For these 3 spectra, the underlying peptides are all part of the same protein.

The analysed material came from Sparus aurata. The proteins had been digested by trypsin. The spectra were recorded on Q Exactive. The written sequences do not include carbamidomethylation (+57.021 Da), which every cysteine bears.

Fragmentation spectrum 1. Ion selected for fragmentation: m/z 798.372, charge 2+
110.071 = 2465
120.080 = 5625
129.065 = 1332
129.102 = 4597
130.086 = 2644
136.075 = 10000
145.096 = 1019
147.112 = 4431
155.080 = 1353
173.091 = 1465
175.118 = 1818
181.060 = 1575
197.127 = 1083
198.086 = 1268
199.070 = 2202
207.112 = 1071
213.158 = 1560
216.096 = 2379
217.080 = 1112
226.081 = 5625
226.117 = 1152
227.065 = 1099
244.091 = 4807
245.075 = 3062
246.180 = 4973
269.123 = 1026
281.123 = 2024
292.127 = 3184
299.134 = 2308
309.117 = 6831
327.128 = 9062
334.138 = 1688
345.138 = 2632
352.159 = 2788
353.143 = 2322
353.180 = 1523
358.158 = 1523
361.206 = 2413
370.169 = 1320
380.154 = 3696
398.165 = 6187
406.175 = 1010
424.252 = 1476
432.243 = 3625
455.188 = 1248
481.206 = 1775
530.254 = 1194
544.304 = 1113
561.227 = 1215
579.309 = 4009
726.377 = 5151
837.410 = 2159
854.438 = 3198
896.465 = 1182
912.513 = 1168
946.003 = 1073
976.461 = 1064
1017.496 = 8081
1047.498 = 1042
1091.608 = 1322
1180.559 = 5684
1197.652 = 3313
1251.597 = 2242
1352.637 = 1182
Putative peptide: ENTAYYQFFADVK - 99%
Peak labels: 147.112 -> y1, 246.180 -> y2, 361.206 -> y3, 432.243 -> y4, 579.309 -> y5, 726.377 -> y6, 854.438 -> y7, 1017.496 -> y8, 1180.559 -> y9, 1251.597 -> y10, 1352.637 -> y11, 244.091 -> b2, 345.138 -> b3, 129.102 -> y1-H2O, 130.086 -> y1-NH3, 837.410 -> y7-NH3, 226.081 -> b2-H2O, 227.065 -> b2-NH3, 327.128 -> b3-H2O, 398.165 -> b4-H2O, 561.227 -> b5-H2O, 216.096 -> a2, 145.096 -> int(TA-CO), 155.080 -> int(TA-H2O), 173.091 -> int(TA), 292.127 -> int(YQ), 334.138 -> int(FAD), 455.188 -> int(YYQ), 481.206 -> int(FFAD), 120.080 -> imm F, 136.075 -> imm Y

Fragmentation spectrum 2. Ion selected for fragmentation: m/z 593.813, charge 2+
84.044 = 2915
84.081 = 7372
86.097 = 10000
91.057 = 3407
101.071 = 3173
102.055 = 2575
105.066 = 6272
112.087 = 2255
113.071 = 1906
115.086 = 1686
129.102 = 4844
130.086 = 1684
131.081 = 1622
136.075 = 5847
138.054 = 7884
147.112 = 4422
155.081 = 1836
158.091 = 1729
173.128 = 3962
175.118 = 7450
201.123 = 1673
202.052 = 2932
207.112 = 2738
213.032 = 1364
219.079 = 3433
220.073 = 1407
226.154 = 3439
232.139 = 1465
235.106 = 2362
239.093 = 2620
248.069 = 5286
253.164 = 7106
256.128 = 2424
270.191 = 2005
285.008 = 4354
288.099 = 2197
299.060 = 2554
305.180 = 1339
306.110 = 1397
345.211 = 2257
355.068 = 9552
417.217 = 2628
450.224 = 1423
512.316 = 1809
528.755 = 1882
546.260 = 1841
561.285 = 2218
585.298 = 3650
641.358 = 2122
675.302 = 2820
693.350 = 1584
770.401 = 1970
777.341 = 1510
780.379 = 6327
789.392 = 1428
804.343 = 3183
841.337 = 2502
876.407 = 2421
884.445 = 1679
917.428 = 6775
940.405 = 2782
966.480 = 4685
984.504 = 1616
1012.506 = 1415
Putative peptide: LRIEEENQR - 99%
Peak labels: 175.118 -> y1, 417.217 -> y3, 546.260 -> y4, 675.302 -> y5, 804.343 -> y6, 917.428 -> y7, 270.191 -> b2, 512.316 -> b4, 641.358 -> b5, 770.401 -> b6, 884.445 -> b7, 1012.506 -> b8, 158.091 -> y1-NH3, 528.755 -> y8-NH3(2+), 253.164 -> b2-NH3, 984.504 -> a8, 585.298 -> parent-NH3(2+), 84.044 -> imm E-H2O, 86.097 -> imm L/I, 101.071 -> imm Q, 102.055 -> imm E, 112.087 -> imm R-NH3
Probable co-eluting peptide: AM[+15.9949]SVSSSSSGIR, 2+, precursor 592.78. Ions: 219.079 -> b2, 306.110 -> b3, 693.350 -> y7, 780.379 -> y8, 966.480 -> y10

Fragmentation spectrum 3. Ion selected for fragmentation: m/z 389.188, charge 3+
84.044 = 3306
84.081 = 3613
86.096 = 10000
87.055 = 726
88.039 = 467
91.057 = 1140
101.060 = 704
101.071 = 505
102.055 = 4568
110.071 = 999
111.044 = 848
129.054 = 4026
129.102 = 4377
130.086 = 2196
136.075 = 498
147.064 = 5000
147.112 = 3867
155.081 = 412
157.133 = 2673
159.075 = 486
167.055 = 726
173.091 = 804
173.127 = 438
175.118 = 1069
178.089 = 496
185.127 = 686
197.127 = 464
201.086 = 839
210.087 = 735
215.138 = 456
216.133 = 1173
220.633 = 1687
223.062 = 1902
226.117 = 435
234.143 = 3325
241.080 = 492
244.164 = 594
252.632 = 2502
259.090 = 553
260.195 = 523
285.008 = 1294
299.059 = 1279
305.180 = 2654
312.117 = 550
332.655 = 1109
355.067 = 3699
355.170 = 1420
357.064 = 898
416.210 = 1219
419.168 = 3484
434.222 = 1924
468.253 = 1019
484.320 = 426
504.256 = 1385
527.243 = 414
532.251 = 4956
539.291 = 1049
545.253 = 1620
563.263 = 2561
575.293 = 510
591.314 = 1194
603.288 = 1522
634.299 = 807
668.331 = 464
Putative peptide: M[+15.9949]RDLAEEASK - 99%
Peak labels: 147.112 -> y1, 234.143 -> y2, 305.180 -> y3, 434.222 -> y4, 563.263 -> y5, 634.299 -> y6, 419.168 -> b3, 210.087 -> b3(2+), 532.251 -> b4, 603.288 -> b5, 129.102 -> y1-H2O, 130.086 -> y1-NH3, 216.133 -> y2-H2O, 416.210 -> y4-H2O, 545.253 -> y5-H2O, 355.170 -> b3-CH4SO, 468.253 -> b4-CH4SO, 539.291 -> b5-CH4SO, 668.331 -> b6-CH4SO, 504.256 -> a4, 575.293 -> a5, 84.044 -> imm E-H2O, 84.081 -> imm K-NH3, 86.096 -> imm L/I, 88.039 -> imm D, 102.055 -> imm E

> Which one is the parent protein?
Plectin b (LOC115567390, A0A671WSJ2).